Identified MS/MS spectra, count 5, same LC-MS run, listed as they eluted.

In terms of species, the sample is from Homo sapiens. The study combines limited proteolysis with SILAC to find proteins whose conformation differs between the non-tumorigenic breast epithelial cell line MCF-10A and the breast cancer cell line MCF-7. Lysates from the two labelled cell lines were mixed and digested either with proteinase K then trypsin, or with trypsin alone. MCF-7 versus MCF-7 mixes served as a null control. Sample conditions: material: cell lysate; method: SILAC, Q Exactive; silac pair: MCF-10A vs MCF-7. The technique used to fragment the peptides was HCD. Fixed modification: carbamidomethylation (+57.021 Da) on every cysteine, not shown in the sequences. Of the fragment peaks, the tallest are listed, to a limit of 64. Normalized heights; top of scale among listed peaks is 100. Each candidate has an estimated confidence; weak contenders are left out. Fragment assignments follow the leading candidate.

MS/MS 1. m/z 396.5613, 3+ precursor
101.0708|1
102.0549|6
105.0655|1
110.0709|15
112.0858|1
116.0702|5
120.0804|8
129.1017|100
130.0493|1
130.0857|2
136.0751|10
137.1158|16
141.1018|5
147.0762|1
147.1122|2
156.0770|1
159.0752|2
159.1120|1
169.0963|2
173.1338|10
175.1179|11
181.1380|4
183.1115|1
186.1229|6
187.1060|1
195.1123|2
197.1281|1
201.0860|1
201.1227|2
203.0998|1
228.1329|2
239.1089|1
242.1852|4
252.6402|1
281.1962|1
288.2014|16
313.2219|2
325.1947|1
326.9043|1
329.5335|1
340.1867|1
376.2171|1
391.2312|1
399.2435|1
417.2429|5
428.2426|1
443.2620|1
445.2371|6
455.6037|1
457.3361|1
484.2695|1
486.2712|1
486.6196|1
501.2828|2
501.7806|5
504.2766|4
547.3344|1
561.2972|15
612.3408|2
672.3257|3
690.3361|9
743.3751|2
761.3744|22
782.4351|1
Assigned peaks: imm E 102.0549 | imm R-NH3 112.0858 | b3-H2O++ 141.1018 | b2-NH3 169.0963 | y1 175.1179 | b2 186.1229 | y4++ 252.6402 | b3-H2O 281.1962 | y2 288.2014 | int(LKA) 313.2219 | y3 417.2429 | y8++ 445.2371 | y9++ 501.7806 | y4 504.2766 | y5 561.2972 | y6-H2O 672.3257 | y6 690.3361 | y7 761.3744
Best candidate: GKLKAEGSEIR
Chance of being right: 99%
Modifications: none

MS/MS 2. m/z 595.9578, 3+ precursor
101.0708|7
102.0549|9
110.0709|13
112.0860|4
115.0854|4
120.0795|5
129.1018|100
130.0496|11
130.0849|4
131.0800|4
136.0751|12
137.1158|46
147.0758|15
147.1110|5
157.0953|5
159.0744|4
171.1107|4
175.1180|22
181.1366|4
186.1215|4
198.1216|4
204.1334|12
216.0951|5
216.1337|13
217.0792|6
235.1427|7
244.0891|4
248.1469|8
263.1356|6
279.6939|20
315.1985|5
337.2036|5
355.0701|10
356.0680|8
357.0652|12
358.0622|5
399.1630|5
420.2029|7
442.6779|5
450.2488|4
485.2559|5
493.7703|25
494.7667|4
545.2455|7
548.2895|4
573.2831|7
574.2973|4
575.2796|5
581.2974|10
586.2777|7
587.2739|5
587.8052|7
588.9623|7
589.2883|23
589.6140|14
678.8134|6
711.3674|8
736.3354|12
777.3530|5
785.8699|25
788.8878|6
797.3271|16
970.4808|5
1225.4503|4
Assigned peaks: imm Q 101.0708 | imm E 102.0549 | y1-H2O 129.1018 | y1-NH3 130.0849 | imm Y 136.0751 | y1 147.1110 | y2-H2O 186.1215 | b2-H2O 198.1216 | y2 204.1334 | b2 216.1337 | b3 315.1985 | y4 420.2029 | y5 548.2895 | y11++ 678.8134 | y6 711.3674 | y12++ 736.3354 | y13-NH3++ 777.3530 | y13++ 785.8699 | y8 970.4808
Best candidate: SKVDEEQMKYKSEGK
Chance of being right: 99%
Modifications: none

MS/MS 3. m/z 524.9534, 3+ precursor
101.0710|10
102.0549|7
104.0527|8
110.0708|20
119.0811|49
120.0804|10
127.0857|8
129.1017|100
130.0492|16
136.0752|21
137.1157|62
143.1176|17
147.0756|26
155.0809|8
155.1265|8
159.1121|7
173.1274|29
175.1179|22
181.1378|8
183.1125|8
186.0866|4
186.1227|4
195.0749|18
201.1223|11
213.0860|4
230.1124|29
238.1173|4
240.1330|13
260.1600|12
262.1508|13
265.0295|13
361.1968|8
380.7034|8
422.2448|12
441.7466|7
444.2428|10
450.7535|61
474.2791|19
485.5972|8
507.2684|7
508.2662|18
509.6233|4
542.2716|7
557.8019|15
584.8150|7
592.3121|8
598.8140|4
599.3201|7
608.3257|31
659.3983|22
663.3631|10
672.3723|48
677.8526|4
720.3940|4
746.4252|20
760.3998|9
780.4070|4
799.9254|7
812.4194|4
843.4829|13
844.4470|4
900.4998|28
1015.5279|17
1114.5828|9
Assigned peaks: imm Q 101.0710 | y1 175.1179 | b2-NH3 213.0860 | b2 230.1124 | y2 361.1968 | y7++ 422.2448 | y8-H2O++ 441.7466 | int(KTVD) 444.2428 | y8++ 450.7535 | y3 474.2791 | y9++ 508.2662 | y10++ 557.8019 | y11-H2O++ 599.3201 | y11++ 608.3257 | y5 659.3983 | y12-H2O++ 663.3631 | y12++ 672.3723 | y6 746.4252 | y7 843.4829 | y8 900.4998 | y9 1015.5279
Best candidate: TQKTVDGPSGKLWR
Chance of being right: 99%
Modifications: none

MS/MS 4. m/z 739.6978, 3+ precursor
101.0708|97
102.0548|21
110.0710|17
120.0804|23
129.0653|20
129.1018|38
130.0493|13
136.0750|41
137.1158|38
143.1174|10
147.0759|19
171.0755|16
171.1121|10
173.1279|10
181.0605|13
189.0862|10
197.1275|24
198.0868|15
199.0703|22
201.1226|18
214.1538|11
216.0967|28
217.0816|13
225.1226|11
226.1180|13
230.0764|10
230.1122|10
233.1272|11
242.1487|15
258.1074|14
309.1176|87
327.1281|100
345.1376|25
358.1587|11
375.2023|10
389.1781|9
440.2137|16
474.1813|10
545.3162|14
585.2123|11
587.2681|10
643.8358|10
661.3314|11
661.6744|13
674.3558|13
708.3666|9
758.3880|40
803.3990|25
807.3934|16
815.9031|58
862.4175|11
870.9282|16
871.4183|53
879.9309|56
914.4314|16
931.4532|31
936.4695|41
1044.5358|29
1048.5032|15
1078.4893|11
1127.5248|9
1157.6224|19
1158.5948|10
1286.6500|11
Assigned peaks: imm Q 101.0708 | a1 102.0548 | y1-H2O 129.1018 | a2 189.0862 | int(SQ-H2O) 198.0868 | b2-H2O 199.0703 | int(QL-CO) 214.1538 | int(SQ) 216.0967 | b2 217.0816 | int(TQ) 230.1122 | int(QL) 242.1487 | int(QE) 258.1074 | b3-H2O 327.1281 | b3 345.1376 | b4-H2O 440.2137 | int(DTQE) 474.1813 | y4 545.3162 | y10++ 643.8358 | y5 674.3558 | y12++ 758.3880 | y6 803.3990 | y13-NH3++ 807.3934 | y13++ 815.9031 | y14-H2O++ 870.9282 | y14-NH3++ 871.4183 | y14++ 879.9309 | y7-NH3 914.4314 | y7 931.4532 | y15++ 936.4695 | y8 1044.5358 | y9 1157.6224 | y10 1286.6500
Best candidate: ESQLQDTQELLQEENRQK via the M+1 peak
Chance of being right: 90%
Modifications: none

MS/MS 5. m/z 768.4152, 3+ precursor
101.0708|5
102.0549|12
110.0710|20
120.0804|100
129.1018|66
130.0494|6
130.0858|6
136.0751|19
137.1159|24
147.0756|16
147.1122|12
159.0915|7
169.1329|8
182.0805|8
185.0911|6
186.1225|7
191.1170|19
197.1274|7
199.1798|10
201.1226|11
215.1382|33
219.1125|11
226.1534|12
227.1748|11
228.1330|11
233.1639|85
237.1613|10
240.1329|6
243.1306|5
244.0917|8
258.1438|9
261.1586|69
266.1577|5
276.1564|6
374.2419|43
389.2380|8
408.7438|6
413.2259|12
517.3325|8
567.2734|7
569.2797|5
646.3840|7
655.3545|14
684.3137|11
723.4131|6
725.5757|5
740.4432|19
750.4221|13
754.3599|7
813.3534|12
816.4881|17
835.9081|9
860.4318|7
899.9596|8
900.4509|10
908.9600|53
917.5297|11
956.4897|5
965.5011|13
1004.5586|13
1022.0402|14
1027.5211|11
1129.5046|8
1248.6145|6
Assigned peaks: imm E 102.0549 | imm F 120.0804 | y1-H2O 129.1018 | y1-NH3 130.0858 | y1 147.1122 | int(IL-CO) 199.1798 | int(LE-CO) 215.1382 | int(PK) 226.1534 | int(IL) 227.1748 | a2 233.1639 | int(LE) 243.1306 | y2-H2O 258.1438 | b2 261.1586 | y2 276.1564 | b3 374.2419 | y3 389.2380 | y7++ 408.7438 | y4 517.3325 | int(PKDVED) 684.3137 | y15++ 860.4318 | y16-H2O++ 899.9596 | y16-NH3++ 900.4509 | y16++ 908.9600 | y8 917.5297 | y17-H2O++ 956.4897 | y17++ 965.5011 | y9 1004.5586 | y18++ 1022.0402
Best candidate: FILLPKDVEDESTGLEKIEK
Chance of being right: 99%
Modifications: none